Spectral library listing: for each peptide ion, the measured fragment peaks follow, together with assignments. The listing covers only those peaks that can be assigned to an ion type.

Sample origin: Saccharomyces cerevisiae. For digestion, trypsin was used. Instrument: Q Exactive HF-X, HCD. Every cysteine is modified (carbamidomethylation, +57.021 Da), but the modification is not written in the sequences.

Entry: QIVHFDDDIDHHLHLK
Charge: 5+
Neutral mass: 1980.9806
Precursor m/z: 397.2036
peak_mz	abundance	Ion
147.113	850	y1
230.639	198	b4-H2O²⁺
260.198	791	y2
262.159	330	y6³⁺
323.207	255	b3-H2O
324.205	312	y5²⁺
384.202	203	internal VHF
392.733	999	y6²⁺
393.800	252	precursor-NH3⁵⁺
419.199	258	b7-H2O²⁺
441.241	221	y7-H2O²⁺
450.248	638	y7²⁺
460.266	179	b4-H2O
461.257	188	b4-NH3
476.711	812	b8-H2O²⁺
499.230	212	internal VHFD
506.790	281	y8²⁺
510.341	177	y4
515.189	345	internal HFDD
525.269	184	internal HHLH
564.303	180	y9²⁺
621.813	235	y10²⁺
647.402	541	y5
679.331	311	y11²⁺
//
Confidence in the match: 0.99

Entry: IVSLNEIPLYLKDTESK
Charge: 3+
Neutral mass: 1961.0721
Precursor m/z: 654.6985
peak_mz	abundance	Ion
136.076	69	imm. Y
173.129	171	internal SL-CO
183.149	44	internal IP-CO
185.165	952	a2
201.123	86	internal SL
211.145	84	internal IP
213.160	388	b2
226.084	67	internal NE-H2O
228.135	63	internal LN
234.145	127	y2
244.093	404	internal NE
282.181	100	b3-H2O
315.166	123	internal SLN
357.178	199	internal LNE
374.206	66	internal PLY
444.210	445	internal SLNE
464.232	81	y4
579.261	100	y5
597.326	291	y10²⁺
707.353	97	y6
718.385	43	y12²⁺
775.415	80	y13²⁺
820.432	70	y7
875.457	70	y15²⁺
875.965	111	y15²⁺ M+1
983.504	148	y8
1193.642	999	y10
1306.731	60	y11
//
Confidence in the match: 0.99

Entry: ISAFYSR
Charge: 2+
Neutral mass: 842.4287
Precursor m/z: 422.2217
peak_mz	abundance	Ion
86.097	999	imm. L/I
120.081	202	imm. F
136.075	53	imm. Y
173.129	107	a2
175.119	88	y1
183.114	37	b2-H2O
201.124	50	b2
245.123	46	y2-NH3
425.215	55	y3
572.283	54	y4
643.318	122	y5
730.349	171	y6
//
Confidence in the match: 0.95